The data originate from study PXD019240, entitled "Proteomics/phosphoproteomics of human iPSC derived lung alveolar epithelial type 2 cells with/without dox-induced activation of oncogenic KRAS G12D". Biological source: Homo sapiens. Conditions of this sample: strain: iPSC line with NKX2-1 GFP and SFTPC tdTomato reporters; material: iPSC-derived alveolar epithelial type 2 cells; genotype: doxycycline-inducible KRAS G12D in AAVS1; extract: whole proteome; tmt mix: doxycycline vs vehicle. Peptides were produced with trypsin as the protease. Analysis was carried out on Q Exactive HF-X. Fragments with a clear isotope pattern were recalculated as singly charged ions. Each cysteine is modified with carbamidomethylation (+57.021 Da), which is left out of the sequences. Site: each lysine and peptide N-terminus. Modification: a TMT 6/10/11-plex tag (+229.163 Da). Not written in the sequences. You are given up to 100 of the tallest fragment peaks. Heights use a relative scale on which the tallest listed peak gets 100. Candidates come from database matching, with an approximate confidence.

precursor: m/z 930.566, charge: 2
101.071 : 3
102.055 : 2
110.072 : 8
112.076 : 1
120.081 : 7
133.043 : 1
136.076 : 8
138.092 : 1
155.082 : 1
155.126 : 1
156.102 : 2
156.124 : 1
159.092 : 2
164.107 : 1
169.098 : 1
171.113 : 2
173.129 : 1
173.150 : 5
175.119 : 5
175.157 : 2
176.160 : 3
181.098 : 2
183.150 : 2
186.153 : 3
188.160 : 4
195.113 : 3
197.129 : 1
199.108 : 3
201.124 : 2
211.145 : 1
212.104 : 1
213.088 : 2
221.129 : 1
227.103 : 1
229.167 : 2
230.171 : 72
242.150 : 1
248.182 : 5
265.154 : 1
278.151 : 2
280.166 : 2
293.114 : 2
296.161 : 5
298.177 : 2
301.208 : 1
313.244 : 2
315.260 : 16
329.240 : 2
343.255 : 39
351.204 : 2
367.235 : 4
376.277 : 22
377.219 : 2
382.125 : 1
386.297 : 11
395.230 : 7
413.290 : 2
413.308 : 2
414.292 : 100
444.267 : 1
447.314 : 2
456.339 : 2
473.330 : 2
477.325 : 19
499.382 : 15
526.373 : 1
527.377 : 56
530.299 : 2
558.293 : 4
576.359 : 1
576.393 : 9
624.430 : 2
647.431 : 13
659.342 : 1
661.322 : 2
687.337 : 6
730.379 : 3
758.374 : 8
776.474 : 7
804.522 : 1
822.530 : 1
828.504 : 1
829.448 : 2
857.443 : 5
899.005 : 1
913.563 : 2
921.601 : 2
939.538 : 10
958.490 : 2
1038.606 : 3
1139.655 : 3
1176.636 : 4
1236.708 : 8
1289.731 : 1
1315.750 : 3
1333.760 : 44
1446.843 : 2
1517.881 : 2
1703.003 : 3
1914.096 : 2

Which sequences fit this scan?
LALPPTVYEAVTK - confident, 99%

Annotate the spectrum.
376.28	y1
477.33	y2
576.39	y3
647.43	y4
776.47	y5
939.54	y6
1038.61	y7
1139.66	y8
1236.71	y9
1333.76	y10
1446.84	y11
1517.88	y12
343.26	b1
414.29	b2
527.38	b3
624.43	b4
822.53	b6
921.60	b7
1315.75	y10-H2O
804.52	b6-H2O
315.26	a1
386.30	a2
499.38	a3
171.11	internal AV
173.13	internal TV-CO
181.10	internal PT-H2O
183.15	internal LP-CO
195.11	internal PP
199.11	internal PT
201.12	internal TV
211.15	internal LP
278.15	internal PPT-H2O
280.17	internal PTV-H2O
293.11	internal YE
296.16	internal PPT
298.18	internal PTV
395.23	internal PPTV
558.29	internal PPTVY
661.32	internal PTVYEA
687.34	internal PPTVYE
102.06	imm. E
136.08	imm. Y
230.17	cleaved tag

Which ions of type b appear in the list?
b1, b2, b3, b4, b6 and b7.

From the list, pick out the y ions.
y1, y2, y3, y4, y5, y6, y7, y8, y9, y10, y11 and y12.